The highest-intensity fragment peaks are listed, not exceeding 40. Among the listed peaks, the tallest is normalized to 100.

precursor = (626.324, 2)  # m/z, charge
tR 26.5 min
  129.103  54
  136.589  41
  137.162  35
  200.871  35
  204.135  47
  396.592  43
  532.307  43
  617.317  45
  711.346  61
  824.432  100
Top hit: QAEVICQYLGK
ID confidence: 90%
Mods: none
Molecular formula: C55H90N14O17S
Intensity explained: 61%
Cleavages seen: 3 of 10
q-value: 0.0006
Assignments:
129.103,y1-18
204.135,y2
617.317,precursor-18^2
711.346,y6
824.432,y7

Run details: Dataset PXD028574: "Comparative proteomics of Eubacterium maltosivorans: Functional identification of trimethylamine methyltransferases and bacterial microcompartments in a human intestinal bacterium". Species sampled: Eubacterium maltosivorans. Protein digestion was performed with trypsin. Which instrument and fragmentation? Orbitrap Exploris 480 and HCD.